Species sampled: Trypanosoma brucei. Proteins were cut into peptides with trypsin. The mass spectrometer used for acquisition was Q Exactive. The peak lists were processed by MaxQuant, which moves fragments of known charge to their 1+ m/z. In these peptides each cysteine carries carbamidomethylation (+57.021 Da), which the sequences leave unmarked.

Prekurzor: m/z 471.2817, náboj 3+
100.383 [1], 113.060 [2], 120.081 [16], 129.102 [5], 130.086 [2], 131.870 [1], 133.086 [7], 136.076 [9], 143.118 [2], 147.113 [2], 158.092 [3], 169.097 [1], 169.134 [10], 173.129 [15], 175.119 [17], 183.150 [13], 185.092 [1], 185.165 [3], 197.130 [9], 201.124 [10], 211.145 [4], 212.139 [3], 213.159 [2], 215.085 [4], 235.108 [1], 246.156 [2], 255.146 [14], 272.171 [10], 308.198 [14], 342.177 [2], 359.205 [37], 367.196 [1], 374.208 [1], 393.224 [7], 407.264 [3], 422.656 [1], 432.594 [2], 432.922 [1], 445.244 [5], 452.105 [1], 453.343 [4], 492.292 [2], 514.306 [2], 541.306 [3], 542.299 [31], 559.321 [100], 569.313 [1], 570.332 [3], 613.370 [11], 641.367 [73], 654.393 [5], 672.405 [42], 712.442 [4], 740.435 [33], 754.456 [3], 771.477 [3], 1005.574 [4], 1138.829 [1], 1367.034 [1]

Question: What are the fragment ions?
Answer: [(175.119, "y1"), (272.171, "y2"), (359.205, "y3"), (559.321, "y5"), (672.405, "y6"), (771.477, "y7"), (1005.574, "y9"), (197.130, "b2"), (407.264, "b4"), (570.332, "b5"), (641.367, "b6"), (740.435, "b7"), (158.092, "y1-NH3"), (255.146, "y2-NH3"), (342.177, "y3-NH3"), (541.306, "y5-H2O"), (542.299, "y5-NH3"), (654.393, "y6-H2O"), (169.134, "a2"), (613.370, "a6"), (712.442, "a7"), (173.129, "LS-CO internal"), (183.150, "PI-CO internal"), (185.092, "SP internal"), (185.165, "VL-CO internal"), (201.124, "LS internal"), (211.145, "PI internal"), (213.159, "VL internal"), (235.108, "YA internal"), (308.198, "PPI internal"), (374.208, "PIY internal"), (445.244, "PIYA internal"), (136.076, "Imm-Y")]

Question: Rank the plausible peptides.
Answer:
  VPPIYAVLSLSPR (confidence 0.99)

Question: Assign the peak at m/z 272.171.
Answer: m/z 272.171 is identified as y2, representing the last 2 residues (PR), charge 1+.

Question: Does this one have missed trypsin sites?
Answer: Missed sites: 0.

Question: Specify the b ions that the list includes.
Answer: b2, b4, b5, b6 and b7.

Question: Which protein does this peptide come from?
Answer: Thioredoxin, putative (Tb04.1H19.870, Q584E2), residues 174 to 186.